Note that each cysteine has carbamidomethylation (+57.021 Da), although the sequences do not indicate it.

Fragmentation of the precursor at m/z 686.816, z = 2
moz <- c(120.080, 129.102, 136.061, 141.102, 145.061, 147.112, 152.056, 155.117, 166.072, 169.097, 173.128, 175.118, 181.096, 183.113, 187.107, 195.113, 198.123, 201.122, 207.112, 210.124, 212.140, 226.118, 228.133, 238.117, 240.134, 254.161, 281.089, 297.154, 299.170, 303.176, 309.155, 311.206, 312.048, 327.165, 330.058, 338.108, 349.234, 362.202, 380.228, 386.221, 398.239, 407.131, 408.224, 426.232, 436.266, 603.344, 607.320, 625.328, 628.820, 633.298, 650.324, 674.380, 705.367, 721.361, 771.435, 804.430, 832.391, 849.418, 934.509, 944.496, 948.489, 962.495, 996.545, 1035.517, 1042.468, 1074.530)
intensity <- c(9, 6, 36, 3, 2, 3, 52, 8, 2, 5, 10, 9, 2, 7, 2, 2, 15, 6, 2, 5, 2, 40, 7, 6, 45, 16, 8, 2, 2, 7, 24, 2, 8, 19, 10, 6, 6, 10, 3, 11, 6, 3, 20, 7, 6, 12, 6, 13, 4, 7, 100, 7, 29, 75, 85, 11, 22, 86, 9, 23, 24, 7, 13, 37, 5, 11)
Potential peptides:
1. S[Phospho]LGSVQAPSYGAR (99%)
Molecular formula: C55H90N17O22P
Calculated monoisotopic mass: 1371.6184 Da
Bonds covered: 8 of 12
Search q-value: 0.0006
Source protein: Keratin, type I cytoskeletal 18 (KRT18, P05783)
Organism: Homo sapiens
Measured neutral mass: 1371.617 Da
Residues whose order the peaks leave open: S1-L2, P8-Y10, G11-A12
Assigned peaks:
| m/z | ion |
|---|---|
| 175.118 | y1 |
| 303.176 | y3 |
| 650.324 | y6 |
| 721.361 | y7 |
| 849.418 | y8 |
| 948.489 | y9 |
| 1035.517 | y10 |
| 281.089 | b2 |
| 338.108 | b3 |
| 633.298 | y6-NH3 |
| 832.391 | y8-NH3 |
| 1074.530 | y11-H2O |
| 183.113 | b2-H3PO4 |
| 240.134 | b3-H3PO4 |
| 327.165 | b4-H3PO4 |
| 407.131 | b4-H2O |
| 426.232 | b5-H3PO4 |
| 625.328 | b7-H3PO4 |
| 141.102 | internal AP-CO |
| 145.061 | internal GS |
| 169.097 | internal AP |
| 187.107 | internal SV |
| 228.133 | internal VQ |
| 297.154 | internal QAP |
| 299.170 | internal VQA |

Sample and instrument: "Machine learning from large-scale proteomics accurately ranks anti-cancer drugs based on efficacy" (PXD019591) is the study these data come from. The sample derives from Homo sapiens. Enzyme used for proteolysis: trypsin. For these measurements the instrument was Q Exactive Plus.